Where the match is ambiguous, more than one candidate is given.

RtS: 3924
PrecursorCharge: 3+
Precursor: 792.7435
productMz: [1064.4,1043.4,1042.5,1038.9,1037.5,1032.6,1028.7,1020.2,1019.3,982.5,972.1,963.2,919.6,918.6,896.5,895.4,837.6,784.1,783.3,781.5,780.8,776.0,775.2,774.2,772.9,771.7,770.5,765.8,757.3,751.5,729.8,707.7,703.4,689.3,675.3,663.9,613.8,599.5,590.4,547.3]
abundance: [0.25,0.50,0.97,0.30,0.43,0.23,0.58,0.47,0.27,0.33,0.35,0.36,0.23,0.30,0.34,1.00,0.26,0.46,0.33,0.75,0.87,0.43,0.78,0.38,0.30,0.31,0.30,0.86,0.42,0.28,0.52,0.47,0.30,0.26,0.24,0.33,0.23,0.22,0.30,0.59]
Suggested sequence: DAIIFTHSPAGSFNNTGLVISSK - 90%
Modified residues: none | Molecular formula: C106H166N28O34 | Calculated mass: 2375.2121 Da | Precursor mass error: -1.5 ppm | Residues whose order the peaks leave open: D1-S12, N15-T16, G17-V19, S21-K23
What each peak is:
m/z 590.4: y11^2+
m/z 599.5: b12^2+
m/z 689.3: y14-17^2+ or y14-18^2+
m/z 703.4: y7
m/z 729.8: b14^2+
m/z 770.5: a7
m/z 837.6: b16^2+
m/z 918.6: y9
m/z 972.1: b19^2+
m/z 982.5: b9 or y19^2+
m/z 1028.7: b20^2+
m/z 1032.6: y10

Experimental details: Proteins were cut into peptides with trypsin. Note that fragmentation was by CID. Fragment m/z values are accurate only to about 0.5.